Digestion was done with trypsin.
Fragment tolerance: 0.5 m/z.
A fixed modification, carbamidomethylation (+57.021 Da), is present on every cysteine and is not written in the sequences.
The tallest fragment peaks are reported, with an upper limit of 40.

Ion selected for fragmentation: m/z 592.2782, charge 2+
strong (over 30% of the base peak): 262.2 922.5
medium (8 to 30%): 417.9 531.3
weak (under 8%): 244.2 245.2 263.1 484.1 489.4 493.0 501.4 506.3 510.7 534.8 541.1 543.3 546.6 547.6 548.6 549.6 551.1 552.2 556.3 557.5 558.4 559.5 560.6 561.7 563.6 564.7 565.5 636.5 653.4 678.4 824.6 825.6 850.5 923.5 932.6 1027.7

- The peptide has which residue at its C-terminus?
  That is arginine (R).

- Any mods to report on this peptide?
  No, none.

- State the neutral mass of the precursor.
  Take the m/z, subtract 1.00728, multiply what remains by 2, and you get 1182.542 Da.

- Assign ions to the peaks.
  262.2 [y2] | 531.3 [y5] | 678.4 [y6] | 417.9 [y7²⁺] | 506.3 [b4] | 653.4 [b5] | 922.5 [b8] | 245.2 [y2-NH3] | 923.5 [b8 isotope]

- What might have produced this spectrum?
  AYDRFPGDSR
Confidence: 99%